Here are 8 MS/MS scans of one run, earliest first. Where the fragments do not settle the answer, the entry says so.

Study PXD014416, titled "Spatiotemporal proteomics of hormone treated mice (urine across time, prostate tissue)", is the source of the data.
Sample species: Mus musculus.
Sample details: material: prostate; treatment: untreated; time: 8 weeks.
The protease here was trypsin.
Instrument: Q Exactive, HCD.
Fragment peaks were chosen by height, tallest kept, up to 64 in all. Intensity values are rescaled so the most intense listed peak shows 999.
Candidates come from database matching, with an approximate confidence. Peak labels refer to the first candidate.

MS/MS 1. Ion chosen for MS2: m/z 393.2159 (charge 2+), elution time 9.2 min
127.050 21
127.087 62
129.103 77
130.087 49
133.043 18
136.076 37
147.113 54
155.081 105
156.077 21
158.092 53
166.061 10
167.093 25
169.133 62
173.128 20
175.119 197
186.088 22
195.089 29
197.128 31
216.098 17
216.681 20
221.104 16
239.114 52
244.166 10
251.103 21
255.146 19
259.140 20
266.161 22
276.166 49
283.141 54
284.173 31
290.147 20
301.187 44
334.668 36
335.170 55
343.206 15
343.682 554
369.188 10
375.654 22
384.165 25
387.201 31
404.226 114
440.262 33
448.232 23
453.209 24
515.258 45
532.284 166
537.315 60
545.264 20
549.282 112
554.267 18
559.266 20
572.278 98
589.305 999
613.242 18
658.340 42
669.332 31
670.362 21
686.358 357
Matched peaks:
127.087 int(PG-CO)
155.081 int(PG)
158.092 y1-NH3
169.133 a2
175.119 y1
186.088 int(GQ)
197.128 b2
259.140 y2-NH3
276.166 y2
283.141 int(PGQ)
335.170 y6-NH3++
343.682 y6++
387.201 y3-NH3
404.226 y3
515.258 y4-NH3
532.284 y4
572.278 y5-NH3
589.305 y5
669.332 y6-NH3
686.358 y6
Candidate: VPGQQTR
Confidence in the match: 99%
Precursor error: -2.4 ppm; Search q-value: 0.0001; Protein: Ectonucleoside triphosphate diphosphohydrolase 2 (Entpd2, O55026); Organism: Mus musculus; Precursor neutral mass: 784.417 Da

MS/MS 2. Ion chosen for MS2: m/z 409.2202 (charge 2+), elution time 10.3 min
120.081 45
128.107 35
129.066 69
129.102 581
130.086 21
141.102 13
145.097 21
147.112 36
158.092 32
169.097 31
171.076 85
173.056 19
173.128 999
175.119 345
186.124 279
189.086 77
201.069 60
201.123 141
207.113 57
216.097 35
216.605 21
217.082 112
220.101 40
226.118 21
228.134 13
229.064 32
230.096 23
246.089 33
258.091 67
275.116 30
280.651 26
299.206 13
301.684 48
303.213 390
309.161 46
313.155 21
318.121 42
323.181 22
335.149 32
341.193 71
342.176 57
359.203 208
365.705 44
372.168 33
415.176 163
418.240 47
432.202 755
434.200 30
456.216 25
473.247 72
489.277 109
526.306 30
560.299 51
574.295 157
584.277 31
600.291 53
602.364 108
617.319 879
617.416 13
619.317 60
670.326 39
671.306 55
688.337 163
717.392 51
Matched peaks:
158.092 y1-NH3
173.128 a2
175.119 y1
186.124 int(GK)
201.123 b2
230.096 int(PC[Carbamidomethyl]-CO)
258.091 int(PC[Carbamidomethyl])
280.651 y4++
299.206 int(LGK)
309.161 y5++
318.121 y2-NH3
335.149 y2
365.705 y6++
415.176 y3-NH3
432.202 y3
560.299 y4
600.291 y5-NH3
617.319 y5
Candidate: SLGKPC[Carbamidomethyl]R
Confidence in the match: 99%
Precursor error: -2.2 ppm; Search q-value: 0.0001; Protein: Putative DMBT1-like protein (Cdcp3, Q8BZE1); Organism: Mus musculus; Precursor neutral mass: 816.426 Da
Likely co-fragmented peptide: MNTNPSR, 2+, precursor 410.19. Ions: b2 246.089, y3 359.203, y4 473.247, y5 574.295, y6 688.337

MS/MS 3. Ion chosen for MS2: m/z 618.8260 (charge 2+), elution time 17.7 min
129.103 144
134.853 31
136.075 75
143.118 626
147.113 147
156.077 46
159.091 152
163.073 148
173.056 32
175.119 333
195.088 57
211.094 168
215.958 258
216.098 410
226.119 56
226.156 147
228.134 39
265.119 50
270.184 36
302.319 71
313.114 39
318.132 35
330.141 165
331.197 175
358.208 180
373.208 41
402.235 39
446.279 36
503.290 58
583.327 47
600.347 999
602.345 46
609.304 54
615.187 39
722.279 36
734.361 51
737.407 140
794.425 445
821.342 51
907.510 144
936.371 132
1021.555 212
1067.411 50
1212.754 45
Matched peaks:
175.119 y1
195.088 int(GH)
216.098 b2
226.119 int(PGA)
228.134 int(NL)
313.114 b3-NH3
330.141 b3
358.208 y3-NH3
446.279 y4
503.290 y5
583.327 y6-NH3
600.347 y6
734.361 b7
737.407 y7
794.425 y8
907.510 y9
1021.555 y10
Candidate: SQNLGHPGAVTR
Confidence in the match: 99%
Precursor error: +0.3 ppm; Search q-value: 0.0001; Protein: Histo-blood group ABO system transferase (Abo, P38649); Organism: Mus musculus; Precursor neutral mass: 1235.637 Da

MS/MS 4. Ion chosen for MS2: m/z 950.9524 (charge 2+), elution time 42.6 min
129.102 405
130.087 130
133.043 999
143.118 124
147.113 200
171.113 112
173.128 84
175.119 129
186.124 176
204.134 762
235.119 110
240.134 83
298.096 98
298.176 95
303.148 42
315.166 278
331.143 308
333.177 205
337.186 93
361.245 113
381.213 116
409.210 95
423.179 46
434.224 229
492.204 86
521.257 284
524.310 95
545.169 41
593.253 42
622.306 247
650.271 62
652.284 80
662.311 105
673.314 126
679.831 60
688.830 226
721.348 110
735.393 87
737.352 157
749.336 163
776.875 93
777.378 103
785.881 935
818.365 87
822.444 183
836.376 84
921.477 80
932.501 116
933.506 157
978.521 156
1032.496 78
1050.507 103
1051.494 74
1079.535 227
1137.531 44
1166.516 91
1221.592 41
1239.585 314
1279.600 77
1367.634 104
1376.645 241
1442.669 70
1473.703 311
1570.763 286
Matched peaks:
129.102 y1-H2O
130.087 y1-NH3
133.043 Imm-C(cam)
143.118 a2
147.113 y1
171.113 b2
186.124 y2-H2O
204.134 y2
235.119 int(PH)
298.096 int(HC[Carbamidomethyl])
303.148 a3
315.166 y3-H2O
331.143 b3
333.177 y3
434.224 y4
492.204 int(C[Carbamidomethyl]PPH)
521.257 y5
593.253 int(PPHC[Carbamidomethyl]T)
622.306 y6
650.271 int(PPHC[Carbamidomethyl]TG)
652.284 int(PHC[Carbamidomethyl]TGV)
662.311 b6
679.831 y13-H2O++
688.830 y13++
735.393 y7
737.352 y14++
776.875 y15-H2O++
777.378 y15-NH3++
785.881 y15++
921.477 y9
978.521 y10
1166.516 b11
1221.592 y12-H2O
1239.585 y12
1279.600 b12
1376.645 y13
1473.703 y14
1570.763 y15
Candidate: GLC[Carbamidomethyl]PPHC[Carbamidomethyl]TGVSLTSTEGK
Confidence in the match: 99%
Precursor error: +4.4 ppm; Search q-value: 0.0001; Protein: Scavenger receptor cysteine-rich domain-containing protein DMBT1 (Cdcp3, A0A1L1SUH6); Organism: Mus musculus; Precursor neutral mass: 1899.890 Da

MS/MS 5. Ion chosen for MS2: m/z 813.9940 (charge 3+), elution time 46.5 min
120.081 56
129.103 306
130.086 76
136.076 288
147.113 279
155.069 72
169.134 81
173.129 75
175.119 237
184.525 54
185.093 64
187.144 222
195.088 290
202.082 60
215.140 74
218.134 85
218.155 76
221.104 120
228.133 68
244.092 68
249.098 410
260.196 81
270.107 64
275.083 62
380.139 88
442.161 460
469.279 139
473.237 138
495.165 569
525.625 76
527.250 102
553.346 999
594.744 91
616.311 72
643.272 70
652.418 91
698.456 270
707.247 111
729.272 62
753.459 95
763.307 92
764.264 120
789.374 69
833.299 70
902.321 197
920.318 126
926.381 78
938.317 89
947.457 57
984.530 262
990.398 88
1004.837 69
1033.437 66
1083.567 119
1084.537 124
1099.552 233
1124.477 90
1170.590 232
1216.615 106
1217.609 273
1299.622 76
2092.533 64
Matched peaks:
129.103 y1-H2O
130.086 y1-NH3
136.076 Imm-Y
147.113 y1
221.104 a2
249.098 b2
270.107 int(PDG)
380.139 b3
495.165 b4
594.744 y9++
707.247 b6
764.264 b7
833.299 b8-H2O
920.318 b9-H2O
926.381 y7-CH4SO
938.317 b9
1124.477 y9-CH4SO
Candidate: [Gln->pyro-Glu]-QHMDPDGSSINSPTYC[Carbamidomethyl]NQM[Oxidation]MK
Confidence in the match: 55%
Runners-up: [Gln->pyro-Glu]-QHMDPDGSSINSPTYC[Carbamidomethyl]NQMM[Oxidation]K - 35%
Positional isomers that this scan does not fully resolve.
Precursor neutral mass: 2438.960 Da
Likely co-fragmented peptide: TLNEADC[Carbamidomethyl]ATVPPAIR, 2+, precursor 814.41. Ions: y1 175.119, b2 215.140, y5 553.346, y7 753.459, y9 984.530, y10 1099.552, y11 1170.590

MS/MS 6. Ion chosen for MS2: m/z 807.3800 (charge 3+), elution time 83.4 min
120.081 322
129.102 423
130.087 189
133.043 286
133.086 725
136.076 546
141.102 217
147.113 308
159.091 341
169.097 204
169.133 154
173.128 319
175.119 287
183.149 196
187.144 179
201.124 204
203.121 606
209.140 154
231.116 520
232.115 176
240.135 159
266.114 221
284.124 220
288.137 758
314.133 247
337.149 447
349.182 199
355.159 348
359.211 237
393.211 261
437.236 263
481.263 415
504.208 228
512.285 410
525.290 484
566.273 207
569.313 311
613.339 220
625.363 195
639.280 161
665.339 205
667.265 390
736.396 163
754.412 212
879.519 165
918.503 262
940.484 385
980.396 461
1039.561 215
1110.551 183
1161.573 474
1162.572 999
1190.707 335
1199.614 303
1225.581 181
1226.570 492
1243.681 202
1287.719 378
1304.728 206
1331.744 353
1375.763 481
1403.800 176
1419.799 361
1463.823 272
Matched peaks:
129.102 y1-H2O
130.087 y1-NH3
133.043 Imm-C(cam)
136.076 Imm-Y
147.113 y1
159.091 Imm-W
314.133 int(PTD)
504.208 b4
512.285 y4
566.273 int(WEIH)
625.363 y5
639.280 a5
667.265 b5
736.396 y6-H2O
754.412 y6
940.484 y7
980.396 b8
1039.561 y8
Candidate: YPENYPTDIQC[Carbamidomethyl]VWEIHVEK
Confidence in the match: 99%
Precursor error: +1.1 ppm; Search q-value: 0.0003; Protein: Putative DMBT1-like protein (Cdcp3, Q8BZE1); Organism: Mus musculus; Precursor neutral mass: 2419.118 Da

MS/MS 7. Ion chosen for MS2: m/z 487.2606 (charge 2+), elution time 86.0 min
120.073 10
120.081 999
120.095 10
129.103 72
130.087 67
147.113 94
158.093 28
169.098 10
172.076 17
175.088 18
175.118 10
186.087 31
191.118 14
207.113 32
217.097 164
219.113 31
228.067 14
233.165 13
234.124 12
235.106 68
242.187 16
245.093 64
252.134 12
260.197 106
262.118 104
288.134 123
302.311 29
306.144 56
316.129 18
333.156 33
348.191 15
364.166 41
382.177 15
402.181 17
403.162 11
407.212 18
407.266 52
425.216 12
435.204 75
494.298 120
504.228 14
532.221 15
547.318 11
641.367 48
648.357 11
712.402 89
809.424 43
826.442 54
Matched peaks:
120.081 Imm-F
129.103 y1-H2O
130.087 y1-NH3
147.113 y1
158.093 int(NA-CO)
186.087 int(NA)
191.118 int(AF-CO)
207.113 int(FS-CO)
217.097 int(FS-H2O)
219.113 int(AF)
234.124 a2
235.106 int(FS)
242.187 y2-H2O
245.093 b2-NH3
260.197 y2
262.118 b2
288.134 int(AFS-H2O)
306.144 int(AFS)
316.129 b3-NH3
333.156 b3
348.191 y6-NH3++
364.166 int(FSF-H2O)
382.177 int(FSF)
407.266 y3
494.298 y4
641.367 y5
712.402 y6
809.424 y7-NH3
826.442 y7
Candidate: FNAFSFLK
Confidence in the match: 99%
Precursor error: -0.3 ppm; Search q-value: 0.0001; Protein: Scavenger receptor cysteine-rich domain-containing protein DMBT1 (Cdcp3, A0A1L1SUH6); Organism: Mus musculus; Precursor neutral mass: 972.507 Da

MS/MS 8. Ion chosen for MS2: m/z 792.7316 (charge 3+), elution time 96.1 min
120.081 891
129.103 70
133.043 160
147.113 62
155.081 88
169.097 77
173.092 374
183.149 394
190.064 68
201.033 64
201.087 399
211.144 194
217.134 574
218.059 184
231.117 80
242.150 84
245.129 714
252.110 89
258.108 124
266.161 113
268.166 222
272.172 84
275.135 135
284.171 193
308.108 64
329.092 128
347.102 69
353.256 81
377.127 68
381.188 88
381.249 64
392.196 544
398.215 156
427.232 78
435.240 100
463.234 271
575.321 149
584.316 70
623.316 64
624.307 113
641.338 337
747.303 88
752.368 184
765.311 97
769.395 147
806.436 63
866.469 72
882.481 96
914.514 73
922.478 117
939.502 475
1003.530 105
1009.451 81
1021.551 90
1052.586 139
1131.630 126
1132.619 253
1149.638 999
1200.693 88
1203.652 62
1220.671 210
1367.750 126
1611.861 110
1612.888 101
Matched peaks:
120.081 Imm-F
129.103 y1-H2O
133.043 Imm-C(cam)
147.113 y1
169.097 int(AP)
173.092 a2
183.149 int(LP-CO)
190.064 int(GC[Carbamidomethyl]-CO)
201.087 b2
211.144 int(LP)
217.134 int(PF-CO)
218.059 int(GC[Carbamidomethyl])
242.150 int(LQ)
245.129 int(PF)
252.110 int(NH)
258.108 b3
266.161 y2-H2O
268.166 int(PLG)
284.171 y2
308.108 int(C[Carbamidomethyl]F)
329.092 int(EGC[Carbamidomethyl]-H2O)
347.102 int(EGC[Carbamidomethyl])
381.188 y3-NH3
381.249 int(PLGL)
392.196 int(PFF)
398.215 y3
463.234 int(PFFA)
575.321 y11++
584.316 y5
624.307 y6-NH3
641.338 y6
752.368 y7-NH3
769.395 y7
806.436 y15++
882.481 y8
922.478 y9-NH3
939.502 y9
1009.451 b9
1052.586 y10
1131.630 y11-H2O
1132.619 y11-NH3
1149.638 y11
1203.652 y12-NH3
1220.671 y12
1367.750 y13
1611.861 y15
Candidate: AEGC[Carbamidomethyl]FSLPFFAPLGLQGSVNHK
Confidence in the match: 99%
Precursor error: -0.1 ppm; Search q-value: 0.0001; Protein: Gasdermin-A (Gsdma, Q9EST1); Organism: Mus musculus; Precursor neutral mass: 2375.173 Da